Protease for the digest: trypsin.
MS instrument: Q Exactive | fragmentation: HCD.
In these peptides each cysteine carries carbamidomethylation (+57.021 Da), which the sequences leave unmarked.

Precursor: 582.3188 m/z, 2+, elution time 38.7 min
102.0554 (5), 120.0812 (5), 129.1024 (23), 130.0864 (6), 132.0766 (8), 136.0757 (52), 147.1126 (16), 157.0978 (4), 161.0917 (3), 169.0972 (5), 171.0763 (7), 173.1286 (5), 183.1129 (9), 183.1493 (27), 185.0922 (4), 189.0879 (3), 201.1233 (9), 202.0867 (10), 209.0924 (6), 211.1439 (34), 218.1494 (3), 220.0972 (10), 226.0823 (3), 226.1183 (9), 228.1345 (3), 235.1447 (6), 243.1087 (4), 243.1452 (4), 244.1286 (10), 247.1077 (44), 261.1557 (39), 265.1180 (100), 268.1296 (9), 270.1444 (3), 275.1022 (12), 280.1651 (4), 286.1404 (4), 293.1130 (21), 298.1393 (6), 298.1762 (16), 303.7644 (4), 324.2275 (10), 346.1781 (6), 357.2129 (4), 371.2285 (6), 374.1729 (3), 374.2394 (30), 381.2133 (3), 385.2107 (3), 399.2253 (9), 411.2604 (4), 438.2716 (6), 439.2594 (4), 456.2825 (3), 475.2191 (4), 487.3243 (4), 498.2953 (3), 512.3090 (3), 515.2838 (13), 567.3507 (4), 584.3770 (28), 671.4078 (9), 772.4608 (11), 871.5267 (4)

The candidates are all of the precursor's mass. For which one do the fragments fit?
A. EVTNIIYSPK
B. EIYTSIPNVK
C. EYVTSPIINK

C
The b and y ions that match come to 1 for A, 1 for B and 9 for C.

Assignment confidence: firm
Matched peaks:
a1: 102.0554
y1-H2O: 129.1024
y1-NH3: 130.0864
immonium Y: 136.0757
y1: 147.1126
SP-CO internal: 157.0978
TS-CO internal: 161.0917
TS-H2O internal: 171.0763
VT-CO internal: 173.1286
VT-H2O internal: 183.1129
PI-CO internal: 183.1493
SP internal: 185.0922
TS internal: 189.0879
VT internal: 201.1233
PI internal: 211.1439
IN internal: 228.1345
y2-H2O: 243.1452
y2-NH3: 244.1286
y2: 261.1557
a2: 265.1180
TSP-H2O internal: 268.1296
b2-H2O: 275.1022
SPI-H2O internal: 280.1651
TSP internal: 286.1404
b2: 293.1130
SPI internal: 298.1762
PII internal: 324.2275
y3-NH3: 357.2129
b3-H2O: 374.1729
y3: 374.2394
VTSP internal: 385.2107
TSPI internal: 399.2253
SPII internal: 411.2604
PIIN internal: 438.2716
b4-H2O: 475.2191
y4: 487.3243
y5-NH3: 567.3507
y5: 584.3770
y6: 671.4078
y7: 772.4608
y8: 871.5267